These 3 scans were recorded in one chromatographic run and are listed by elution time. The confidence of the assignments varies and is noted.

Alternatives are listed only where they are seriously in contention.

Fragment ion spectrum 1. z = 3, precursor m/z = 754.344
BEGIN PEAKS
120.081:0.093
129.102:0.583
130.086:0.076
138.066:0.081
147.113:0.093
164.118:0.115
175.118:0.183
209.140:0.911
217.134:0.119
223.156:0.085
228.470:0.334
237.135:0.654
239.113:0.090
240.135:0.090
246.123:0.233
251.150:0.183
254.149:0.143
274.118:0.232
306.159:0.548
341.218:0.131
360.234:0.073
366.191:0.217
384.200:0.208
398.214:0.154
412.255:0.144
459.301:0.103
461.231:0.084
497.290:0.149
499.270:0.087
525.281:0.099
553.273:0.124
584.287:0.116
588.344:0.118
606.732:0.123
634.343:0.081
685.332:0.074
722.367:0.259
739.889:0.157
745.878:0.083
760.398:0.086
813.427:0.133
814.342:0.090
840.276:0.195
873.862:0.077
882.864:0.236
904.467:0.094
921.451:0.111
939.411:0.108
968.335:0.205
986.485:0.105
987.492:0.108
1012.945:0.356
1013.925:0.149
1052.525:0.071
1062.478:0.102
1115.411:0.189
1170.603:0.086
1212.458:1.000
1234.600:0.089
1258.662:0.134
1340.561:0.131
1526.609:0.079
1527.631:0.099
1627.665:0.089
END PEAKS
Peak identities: [(175.12, "y1 +R"), (840.28, "y7"), (968.34, "y8 +Q"), (1115.41, "y9 +F"), (1212.46, "y10 +P"), (606.73, "y10(2+)"), (1340.56, "y11 +K"), (1526.61, "y13 +GE"), (1627.67, "y14 +T"), (814.34, "y14(2+)"), (882.86, "y15(2+) +H"), (939.41, "y16(2+) +I"), (1012.95, "y17(2+) +F"), (1062.48, "y18(2+) +V"), (237.14, "b2 +HV"), (384.20, "b3 +F"), (497.29, "b4 +I"), (634.34, "b5 +H"), (921.45, "b8 +TGE"), (461.23, "b8(2+)"), (525.28, "b9(2+) +K"), (873.86, "y15-H2O(2+)"), (366.19, "b3-H2O"), (209.14, "a2"), (223.16, "internal IH-CO"), (239.11, "internal HT"), (251.15, "internal IH"), (499.27, "internal FIHT"), (120.08, "imm F")]
Peptide: HVFIHTGEKPFQCSQCD(-h2o)M(ox)R
Match confidence: tentative
Lower-ranked matches: HVFIHTGEKPFQCS(-h2o)QCDM(ox)R, tentative

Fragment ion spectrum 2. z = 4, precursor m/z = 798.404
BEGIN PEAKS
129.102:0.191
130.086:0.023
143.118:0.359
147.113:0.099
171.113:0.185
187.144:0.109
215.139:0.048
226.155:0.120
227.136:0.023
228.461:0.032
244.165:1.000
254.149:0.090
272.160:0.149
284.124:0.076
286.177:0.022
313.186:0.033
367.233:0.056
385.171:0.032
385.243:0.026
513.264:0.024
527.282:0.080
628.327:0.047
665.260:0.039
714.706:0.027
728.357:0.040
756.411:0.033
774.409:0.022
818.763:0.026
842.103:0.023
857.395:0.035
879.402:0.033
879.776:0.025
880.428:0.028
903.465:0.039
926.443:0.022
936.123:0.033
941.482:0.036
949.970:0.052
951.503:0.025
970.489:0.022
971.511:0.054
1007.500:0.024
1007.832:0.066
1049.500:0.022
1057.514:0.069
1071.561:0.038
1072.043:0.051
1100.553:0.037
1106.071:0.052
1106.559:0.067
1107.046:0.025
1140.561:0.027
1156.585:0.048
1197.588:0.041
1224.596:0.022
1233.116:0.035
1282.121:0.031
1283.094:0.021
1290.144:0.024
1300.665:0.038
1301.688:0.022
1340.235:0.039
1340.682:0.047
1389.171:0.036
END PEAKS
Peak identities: [(147.11, "y1 +K"), (244.17, "y2 +P"), (527.28, "y5 +PAD"), (628.33, "y6 +T"), (756.41, "y7 +K"), (971.51, "y9 +SQ"), (1100.55, "y10 +E"), (1300.67, "y12 +SL"), (1071.56, "y20(2+)"), (714.71, "y20(3+)"), (818.76, "y23(3+) +PSK"), (936.12, "y26(3+) +ANS(ph)"), (1007.50, "y28(3+) +TI"), (171.11, "b2 +AV"), (272.16, "b3 +T"), (385.24, "b4 +I"), (1049.50, "b10"), (1282.12, "b24(2+)"), (129.10, "y1-H2O"), (130.09, "y1-NH3"), (226.16, "y2-H2O"), (227.14, "y2-NH3"), (970.49, "y18-H2O(2+)"), (254.15, "b3-H2O"), (367.23, "b4-H2O"), (143.12, "a2"), (187.14, "internal TI-CO"), (215.14, "internal TI"), (284.12, "internal PAD"), (286.18, "internal TIA"), (313.19, "internal PSK"), (385.17, "internal TPAD"), (1007.83, "y28(3+) isotope")]
Peptide: AVTIANS(ph)PSKPSEKDSVVSLESQKTPADPK
Match confidence: leaning
Lower-ranked matches: AVTIANSPS(ph)KPSEKDSVVSLESQKTPADPK, doubtful

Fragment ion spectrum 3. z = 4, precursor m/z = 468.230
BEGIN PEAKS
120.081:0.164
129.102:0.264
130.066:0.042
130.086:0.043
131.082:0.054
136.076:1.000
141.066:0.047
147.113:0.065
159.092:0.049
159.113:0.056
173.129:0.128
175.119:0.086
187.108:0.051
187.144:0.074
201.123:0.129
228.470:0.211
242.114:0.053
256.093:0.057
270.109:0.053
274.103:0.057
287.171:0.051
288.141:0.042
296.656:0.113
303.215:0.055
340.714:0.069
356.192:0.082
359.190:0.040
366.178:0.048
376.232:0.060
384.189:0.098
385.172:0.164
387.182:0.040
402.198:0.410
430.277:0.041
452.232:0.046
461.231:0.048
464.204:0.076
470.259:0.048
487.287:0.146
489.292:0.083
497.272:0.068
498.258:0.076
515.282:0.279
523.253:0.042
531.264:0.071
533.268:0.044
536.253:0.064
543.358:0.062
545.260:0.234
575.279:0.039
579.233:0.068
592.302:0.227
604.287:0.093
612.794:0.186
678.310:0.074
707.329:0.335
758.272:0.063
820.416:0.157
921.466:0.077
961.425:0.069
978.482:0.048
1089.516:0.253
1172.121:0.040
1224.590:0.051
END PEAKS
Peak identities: [(147.11, "y1 +K"), (303.22, "y2 +R"), (489.29, "y3 +W"), (592.30, "y4 +C"), (296.66, "y4(2+)"), (707.33, "y5 +D"), (820.42, "y6 +L"), (921.47, "y7 +T"), (461.23, "y7(2+)"), (978.48, "y8 +G"), (531.26, "y9(2+) +T(-h2o)"), (1224.59, "y10 +Y"), (612.79, "y10(2+)"), (678.31, "y11(2+) +M"), (287.17, "b3 +KGT"), (402.20, "b4 +D"), (515.28, "b5 +I"), (129.10, "y1-H2O"), (130.09, "y1-NH3"), (288.14, "y4-NH3(2+)"), (452.23, "y7-H2O(2+)"), (604.29, "y10-NH3(2+)"), (384.19, "b4-H2O"), (385.17, "b4-NH3"), (497.27, "b5-H2O"), (498.26, "b5-NH3"), (487.29, "a5"), (141.07, "internal T(-h2o)G"), (242.11, "internal T(-h2o)GT"), (256.09, "internal GTD-H2O"), (274.10, "internal GTD"), (136.08, "imm Y"), (159.09, "imm W")]
Peptide: KGTDIMYT(-h2o)GTLDCWRK
Match confidence: fairly confident
Lower-ranked matches: none found

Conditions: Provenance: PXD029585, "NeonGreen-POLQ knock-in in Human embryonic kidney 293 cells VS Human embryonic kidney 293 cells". The biological source of the sample is Homo sapiens. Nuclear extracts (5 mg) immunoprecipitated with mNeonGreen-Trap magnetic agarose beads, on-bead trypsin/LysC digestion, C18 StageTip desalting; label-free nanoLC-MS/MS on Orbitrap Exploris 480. Recorded for this sample: strain: HEK-293T; material: nuclear extract; extract: mNeonGreen-Trap immunoprecipitation. Proteolysis: trypsin. Instrument = Orbitrap Exploris 480; fragmentation = HCD.